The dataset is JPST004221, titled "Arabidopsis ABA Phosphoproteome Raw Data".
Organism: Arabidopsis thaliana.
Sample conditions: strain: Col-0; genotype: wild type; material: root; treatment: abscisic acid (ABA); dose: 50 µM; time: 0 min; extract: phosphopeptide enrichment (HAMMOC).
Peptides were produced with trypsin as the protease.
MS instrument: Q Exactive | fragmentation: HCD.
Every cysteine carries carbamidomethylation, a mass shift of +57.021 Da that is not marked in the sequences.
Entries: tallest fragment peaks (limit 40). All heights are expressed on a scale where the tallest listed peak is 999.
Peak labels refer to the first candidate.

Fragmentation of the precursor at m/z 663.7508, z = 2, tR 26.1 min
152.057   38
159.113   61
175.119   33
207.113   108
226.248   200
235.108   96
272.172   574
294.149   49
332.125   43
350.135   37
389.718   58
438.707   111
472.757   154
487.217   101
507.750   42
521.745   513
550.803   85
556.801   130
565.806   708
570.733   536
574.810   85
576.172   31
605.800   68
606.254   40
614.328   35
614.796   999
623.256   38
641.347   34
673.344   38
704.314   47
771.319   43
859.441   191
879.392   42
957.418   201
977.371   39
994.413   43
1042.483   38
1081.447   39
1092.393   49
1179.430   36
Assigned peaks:
m/z 294.149: y2 +M[Oxidation]K
m/z 576.172: y4 +S[Phospho]D
m/z 977.371: y8
m/z 1092.393: y9 +D
m/z 1179.430: y10 +S
m/z 235.108: b2 +FS
m/z 350.135: b3 +D
m/z 623.256: b6 +SSV
m/z 606.254: y5-H3PO4
m/z 879.392: y8-H3PO4
m/z 994.413: y9-H3PO4
m/z 1081.447: y10-H3PO4
m/z 332.125: b3-H2O
m/z 207.113: a2
Putative peptide: FSDSSVQS[Phospho]DM[Oxidation]K, high
PTMs: phosphorylation on S8 and oxidation on M10 | Chemical formula: C50H80N13O25PS | Precursor error: +1.8 ppm | Intensity explained: 12% | Bond coverage: 6 of 10 | Measured neutral mass: 1325.487 Da